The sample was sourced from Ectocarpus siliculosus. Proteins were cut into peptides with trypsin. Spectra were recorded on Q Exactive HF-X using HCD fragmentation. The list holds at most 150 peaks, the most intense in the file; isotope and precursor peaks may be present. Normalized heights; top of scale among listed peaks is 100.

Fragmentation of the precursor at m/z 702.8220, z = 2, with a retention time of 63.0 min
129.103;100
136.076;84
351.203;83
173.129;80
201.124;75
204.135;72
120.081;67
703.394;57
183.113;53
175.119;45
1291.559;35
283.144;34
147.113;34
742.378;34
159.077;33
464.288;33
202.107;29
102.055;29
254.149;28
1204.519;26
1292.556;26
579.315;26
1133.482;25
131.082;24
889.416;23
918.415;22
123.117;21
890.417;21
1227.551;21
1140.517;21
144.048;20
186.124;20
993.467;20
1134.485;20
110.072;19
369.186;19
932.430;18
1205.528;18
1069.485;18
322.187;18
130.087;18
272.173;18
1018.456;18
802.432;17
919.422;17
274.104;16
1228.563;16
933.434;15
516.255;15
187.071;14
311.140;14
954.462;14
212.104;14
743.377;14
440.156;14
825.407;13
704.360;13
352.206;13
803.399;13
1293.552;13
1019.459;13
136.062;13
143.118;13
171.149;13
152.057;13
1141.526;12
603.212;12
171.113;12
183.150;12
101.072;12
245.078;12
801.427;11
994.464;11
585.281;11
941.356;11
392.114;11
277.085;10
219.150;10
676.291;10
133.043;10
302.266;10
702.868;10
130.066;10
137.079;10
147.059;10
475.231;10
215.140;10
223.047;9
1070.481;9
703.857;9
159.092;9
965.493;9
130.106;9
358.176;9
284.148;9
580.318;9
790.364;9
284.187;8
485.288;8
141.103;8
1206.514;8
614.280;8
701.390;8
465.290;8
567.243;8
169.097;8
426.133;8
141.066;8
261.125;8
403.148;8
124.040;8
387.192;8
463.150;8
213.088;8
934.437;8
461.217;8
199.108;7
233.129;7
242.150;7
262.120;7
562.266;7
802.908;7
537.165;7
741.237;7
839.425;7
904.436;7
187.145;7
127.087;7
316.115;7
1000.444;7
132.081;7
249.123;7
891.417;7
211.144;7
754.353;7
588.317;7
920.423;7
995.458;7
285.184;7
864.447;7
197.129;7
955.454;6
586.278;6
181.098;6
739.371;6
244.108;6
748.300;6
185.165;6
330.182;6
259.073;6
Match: ISADEM(ox)YDIFGK, 99%
Modified residues: oxidation on M6
Chemical formula: C62H93N13O22S
Precursor error: +1.1 ppm
Cleavages seen: 11 of 11
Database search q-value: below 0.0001
Protein match: RRM domain-containing protein (Esi_0042_0051, D7G0W6)
Taxon: Ectocarpus siliculosus
Identified fragments: y1 (147.113), y2 (204.135), y3 (351.203), y4 (464.288), y5 (579.315), y6 (742.378), y7 (889.416), y8 (1018.456), y9 (1133.482), y9²⁺ (567.243), y10 (1204.519), y11 (1291.559), b2 (201.124), b4 (387.192), b8 (941.356), y1-H2O (129.103), y1-NH3 (130.087), y2-H2O (186.124), y8-CH4SO (954.462), y8-H2O (1000.444), y9-CH4SO (1069.485), y10-CH4SO (1140.517), y11-CH4SO (1227.551), b2-H2O (183.113), b3-H2O (254.149), a2 (173.129), int(SA-CO) (131.082), int(SA-H2O) (141.066), int(SA) (159.077), int(AD) (187.071), int(DE) (245.078), int(EM(ox)-H2O) (259.073), int(SAD) (274.104), int(EM(ox)) (277.085), int(ADE) (316.115), int(DEM(ox)) (392.114), int(SADE) (403.148), int(M(ox)YD) (426.133), int(ADEM(ox)) (463.150), imm E (102.055), imm F (120.081), imm Y (136.076), y1-H2O 13C (130.106), imm Y 13C (137.079), y3 13C (352.206), y4 13C (465.290), y5 13C (580.318), y6 13C (743.377), y7 13C (890.417), y7 13C2 (891.417), y8 13C (1019.459), y9-CH4SO 13C (1070.481), y9 13C (1134.485), y10-CH4SO 13C (1141.526), y10 13C (1205.528), y11-CH4SO 13C (1228.563), y11 13C (1292.556), y11 13C2 (1293.552)